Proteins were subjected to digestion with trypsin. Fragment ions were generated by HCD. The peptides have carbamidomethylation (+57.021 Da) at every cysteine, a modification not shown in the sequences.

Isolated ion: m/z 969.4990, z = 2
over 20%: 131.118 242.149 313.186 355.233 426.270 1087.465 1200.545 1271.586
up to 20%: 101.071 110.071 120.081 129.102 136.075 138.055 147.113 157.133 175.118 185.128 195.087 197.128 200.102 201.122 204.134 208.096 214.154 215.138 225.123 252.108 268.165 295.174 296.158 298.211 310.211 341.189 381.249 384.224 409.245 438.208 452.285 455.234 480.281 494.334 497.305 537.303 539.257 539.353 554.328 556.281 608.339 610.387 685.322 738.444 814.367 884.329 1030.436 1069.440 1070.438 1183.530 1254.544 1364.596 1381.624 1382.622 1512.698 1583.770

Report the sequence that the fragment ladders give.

The precursor ion (m/z 969.4990, charge 2+) has a neutral mass of 1936.983 Da.

Beginning at water plus a proton (19.018), read the y ions from the C-terminus:
y1 147.113: +128.095 = K
y2 204.134: +57.021 = G
y3 341.189: +137.055 = H
y4 455.234: +114.045 = N
y5 556.281: +101.047 = T
y6 685.322: +129.041 = E
y7 814.367: +129.045 = E
y9 1030.436: +216.069 = a gap that could be D + T, or E + S
y10 1087.465: +57.029 = G
y11 1200.545: +113.080 = L/I
y12 1271.586: +71.041 = A
y? 1583.770: +312.184 = tentatively R + R
Beyond the last y ion, up to the whole peptide (MH+): 354.22 = a gap, not read here

b-ion series, N-terminus onward, starting at 1.007 (a proton):
b2 242.149: +241.142 = a gap that could be L/I + Q
b3 355.233: +113.084 = L/I
b4 426.270: +71.037 = A
b5 539.353: +113.083 = L/I
b7 738.444: +199.091 = a gap that could be A + Q

Given the precursor mass, the b ion at 539.353 and the y ion at 1271.586 break bonds that are 128.06 apart: Q

Reading, N- to C-terminus: (241.142 Da)LALQALG(216.069 Da)EETNHGK (unresolved stretches are given as masses). Each L may be isoleucine.

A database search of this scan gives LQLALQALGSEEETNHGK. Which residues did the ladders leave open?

Gap 241.142 -> LQ (241.143)
Gap 216.069 -> SE (216.075)
Total: 1936.985 Da calculated, 1936.983 Da from the precursor.

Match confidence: firm, 99%
Assignments:
- 101.071: Q immonium
- 110.071: H immonium
- 129.102: y1-H2O
- 147.113: y1
- 157.133: int. LA-CO
- 185.128: int. LA
- 195.087: int. HG
- 200.102: int. QA
- 204.134: y2
- 214.154: a2
- 225.123: b2-NH3
- 242.149: b2
- 252.108: int. NH
- 298.211: int. LAL
- 313.186: int. QLA
- 341.189: y3
- 355.233: b3
- 384.224: int. ALQA
- 409.245: b4-NH3
- 426.270: b4
- 438.208: y4-NH3
- 455.234: y4
- 539.257: y5-NH3
- 539.353: b5
- 556.281: y5
- 685.322: y6
- 738.444: b7
- 814.367: y7
- 1030.436: y9
- 1069.440: y10-H2O
- 1070.438: y10-NH3
- 1087.465: y10
- 1183.530: y11-NH3
- 1200.545: y11
- 1254.544: y12-NH3
- 1271.586: y12
- 1381.624: y13-H2O
- 1382.622: y13-NH3
- 1583.770: y15